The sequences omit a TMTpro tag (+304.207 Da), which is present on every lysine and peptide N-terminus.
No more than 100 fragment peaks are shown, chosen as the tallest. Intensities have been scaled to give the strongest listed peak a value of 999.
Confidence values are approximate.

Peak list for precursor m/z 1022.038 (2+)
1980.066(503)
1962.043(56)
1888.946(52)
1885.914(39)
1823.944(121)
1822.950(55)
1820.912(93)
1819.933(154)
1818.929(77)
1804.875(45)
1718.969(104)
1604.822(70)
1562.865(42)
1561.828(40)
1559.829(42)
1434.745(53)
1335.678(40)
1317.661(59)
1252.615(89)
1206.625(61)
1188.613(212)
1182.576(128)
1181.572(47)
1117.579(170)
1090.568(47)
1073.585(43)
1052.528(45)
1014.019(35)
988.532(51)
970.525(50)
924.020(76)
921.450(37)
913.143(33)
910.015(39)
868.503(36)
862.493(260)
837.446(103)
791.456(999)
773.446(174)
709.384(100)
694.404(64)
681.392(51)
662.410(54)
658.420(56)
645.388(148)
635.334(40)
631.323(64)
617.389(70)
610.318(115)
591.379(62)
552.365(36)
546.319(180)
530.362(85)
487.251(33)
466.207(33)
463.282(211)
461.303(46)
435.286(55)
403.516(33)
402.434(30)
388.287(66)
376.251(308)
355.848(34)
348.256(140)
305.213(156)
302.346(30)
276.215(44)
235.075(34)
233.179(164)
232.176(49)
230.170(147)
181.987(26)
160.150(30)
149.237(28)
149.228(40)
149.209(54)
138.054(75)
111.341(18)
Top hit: ASM[+15.9949]VQSQEAPKQD
Confidence: 0.99
Lower-ranked matches: none
Formula: C73[13C]14H145N19[15N]4O30S; Theoretical neutral mass: 2042.0600 Da; Explained intensity: 54%; Protein match: Ribosome-binding protein 1 (Rrbp1, Q99PL5); Location: 813-825; Observed mass: 2042.061 Da; Termini: one end was not made by the enzyme
Peaks accounted for: 791.456 y4, 376.251 b1, 862.493 y5, 1188.613 y8-H2O, 463.282 b2, 546.319 b3-CH4SO, 773.446 y4-H2O, 1117.579 b8-CH4SO, 305.213 cleaved tag, 645.388 b4-CH4SO, 348.256 a1, 610.318 b3, 837.446 b5, 709.384 b4, 1252.615 b9, 530.362 internal PK, 694.404 y3, 1206.625 y8, 1317.661 y9-NH3, 658.420 internal PKQ, 435.286 a2, 988.532 b7-CH4SO, 681.392 a4, 1181.572 b8, 1052.528 b7, 235.075 internal SM[+15.9949]

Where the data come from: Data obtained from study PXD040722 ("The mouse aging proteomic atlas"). The sample analysed here came from Mus musculus. Experimental condition: strain: C57BL/6J; genotype: wild type; mixed in run: ages 6, 15, 24 and 30 months. Proteins were digested with trypsin. Acquired on Orbitrap Fusion Lumos.